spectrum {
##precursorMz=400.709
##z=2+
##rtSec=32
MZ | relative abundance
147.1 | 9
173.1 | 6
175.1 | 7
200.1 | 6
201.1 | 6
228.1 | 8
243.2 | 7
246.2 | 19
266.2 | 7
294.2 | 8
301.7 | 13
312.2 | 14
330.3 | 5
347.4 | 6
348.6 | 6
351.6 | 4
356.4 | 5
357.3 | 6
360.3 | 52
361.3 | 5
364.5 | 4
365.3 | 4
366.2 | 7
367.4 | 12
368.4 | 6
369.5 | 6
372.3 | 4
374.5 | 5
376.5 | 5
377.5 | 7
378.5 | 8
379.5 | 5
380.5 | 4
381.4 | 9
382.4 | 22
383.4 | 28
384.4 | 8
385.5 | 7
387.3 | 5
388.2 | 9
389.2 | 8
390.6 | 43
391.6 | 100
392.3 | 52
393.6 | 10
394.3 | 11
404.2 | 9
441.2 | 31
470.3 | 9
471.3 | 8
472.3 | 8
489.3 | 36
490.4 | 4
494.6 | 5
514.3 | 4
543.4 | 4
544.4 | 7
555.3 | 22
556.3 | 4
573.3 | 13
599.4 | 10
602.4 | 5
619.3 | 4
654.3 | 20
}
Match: [Gln->pyro-Glu]-QSLENVK
How sure: 0.95
Alternative assignments: none
Modified residues: cyclisation to pyroglutamate on the N-terminus
Theoretical neutral mass: 799.4076 Da
Share of listed intensity explained: 43%
Bond coverage: 5 of 6
Precursor neutral mass: 799.403 Da
Residues the ladder does not order: Q1-S2
Annotated peaks: {"y1": 147.1, "y2": 246.2, "b3-H2O": 294.2, "y5++": 301.7, "b3": 312.2, "y3": 360.3, "y3 isotope": 361.3, "precursor-H2O++": 391.6, "b4": 441.2, "y4": 489.3, "y4 isotope": 490.4, "b5": 555.3, "b5 isotope": 556.3, "y5": 602.4, "b6": 654.3}

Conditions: Digestion enzyme: trypsin. The measurements were made on LTQ Orbitrap Velos. MS2 resolution: low (0.5 m/z tolerance).